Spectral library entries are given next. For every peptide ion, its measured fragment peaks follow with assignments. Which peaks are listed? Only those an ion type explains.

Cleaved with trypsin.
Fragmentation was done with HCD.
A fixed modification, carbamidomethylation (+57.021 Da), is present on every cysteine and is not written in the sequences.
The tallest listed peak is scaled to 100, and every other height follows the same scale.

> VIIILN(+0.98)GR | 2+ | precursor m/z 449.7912
(799.506,6) y7
(686.421,86) y6
(649.424,2) b6-18
(573.336,47) y5
(460.252,48) y4
(443.223,3) y4-17
(347.169,34) y3
(330.143,5) y3-17
(329.159,4) y3-18
(326.244,13) b3
(232.141,68) y2
(227.175,12) int(II)
(213.160,59) b2
(199.181,29) int(II-28)
(185.165,100) a2
(175.119,7) y1
(158.093,2) y1-17
Reliability: confident, 99%

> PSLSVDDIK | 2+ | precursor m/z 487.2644
(876.469,66) y8
(858.452,8) y8-18
(789.436,42) y7
(714.333,19) b7
(696.323,6) b7-18
(676.355,38) y6
(599.302,12) b6
(589.318,9) y5
(490.253,17) y4
(417.162,14) int(SVDD)
(415.220,6) int(LSVD)
(375.224,13) y3
(367.200,7) b4-18
(280.166,12) b3-18
(260.197,58) y2
(242.187,9) y2-18
(229.119,9) int(DI)
(201.123,38) int(SL)
(185.093,48) b2
(173.129,33) int(SL-28)
(167.081,21) b2-18
(157.097,38) a2
(147.113,74) y1
(130.087,44) y1-17
(129.102,100) y1-18
Reliability: confident, 99%

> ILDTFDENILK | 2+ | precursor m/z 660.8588
(1094.540,70) y9
(979.518,18) y8
(878.461,16) y7
(731.388,17) y6
(487.326,7) y4
(373.283,6) y3
(342.203,9) b3
(260.197,13) y2
(227.176,26) b2
(199.181,100) a2
(147.113,29) y1
Reliability: confident, 99%